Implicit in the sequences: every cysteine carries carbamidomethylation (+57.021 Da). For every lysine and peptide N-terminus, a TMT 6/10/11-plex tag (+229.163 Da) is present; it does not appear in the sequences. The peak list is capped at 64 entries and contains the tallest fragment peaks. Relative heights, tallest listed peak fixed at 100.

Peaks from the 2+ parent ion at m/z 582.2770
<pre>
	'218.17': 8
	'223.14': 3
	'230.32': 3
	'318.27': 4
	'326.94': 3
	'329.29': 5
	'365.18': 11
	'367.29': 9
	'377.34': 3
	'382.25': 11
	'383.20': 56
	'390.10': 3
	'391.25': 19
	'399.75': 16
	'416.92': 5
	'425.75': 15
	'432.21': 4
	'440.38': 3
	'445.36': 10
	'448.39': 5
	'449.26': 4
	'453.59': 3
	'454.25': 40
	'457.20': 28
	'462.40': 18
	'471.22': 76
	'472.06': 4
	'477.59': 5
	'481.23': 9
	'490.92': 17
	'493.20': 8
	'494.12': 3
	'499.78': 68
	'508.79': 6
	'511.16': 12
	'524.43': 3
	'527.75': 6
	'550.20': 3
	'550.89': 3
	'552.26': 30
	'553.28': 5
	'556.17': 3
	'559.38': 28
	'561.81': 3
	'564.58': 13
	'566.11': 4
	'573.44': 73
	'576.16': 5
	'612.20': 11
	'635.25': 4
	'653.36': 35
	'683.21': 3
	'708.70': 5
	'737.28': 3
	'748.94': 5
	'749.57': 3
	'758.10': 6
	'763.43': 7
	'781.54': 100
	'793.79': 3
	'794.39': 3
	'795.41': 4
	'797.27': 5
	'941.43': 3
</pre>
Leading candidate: HNATQCGF
Estimated confidence: confident
Mods: only the fixed ones | Monoisotopic mass: 1162.5392 Da | Precursor mass error: +0.2 ppm | Intensity explained: 63% | Bonds covered: 7 of 7 | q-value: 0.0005 | From protein: Xanthine dehydrogenase (PAPYR_7178, A0ABQ8UI25) | Protein positions: 106-113 | Observed mass: 1162.539 Da | Termini: one end was not made by the enzyme | Order not fixed by the main ion series: none
Peak labels: 223.14 is y2, 383.20 is y3, 511.16 is y4, 612.20 is y5, 683.21 is y6, 797.27 is y7, 367.29 is b1, 481.23 is b2, 552.26 is b3, 653.36 is b4, 781.54 is b5, 391.25 is b5++, 941.43 is b6, 471.22 is b6++, 499.78 is b7++, 365.18 is y3-H2O, 493.20 is y4-H2O, 635.25 is b4-H2O, 763.43 is b5-H2O, 573.44 is precursor-H2O++, 553.28 is b3 isotope

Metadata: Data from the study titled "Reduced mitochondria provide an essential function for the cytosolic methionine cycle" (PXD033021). The sample material stems from Paratrimastix pyriformis. Experimental condition: material: cells; tmt channels: differential centrifugation subcellular fractions (LOPIT). The proteins underwent trypsin digestion. Recorded with CID fragmentation (instrument: Orbitrap Fusion). Fragment masses are of low resolution, good to about 0.5 m/z.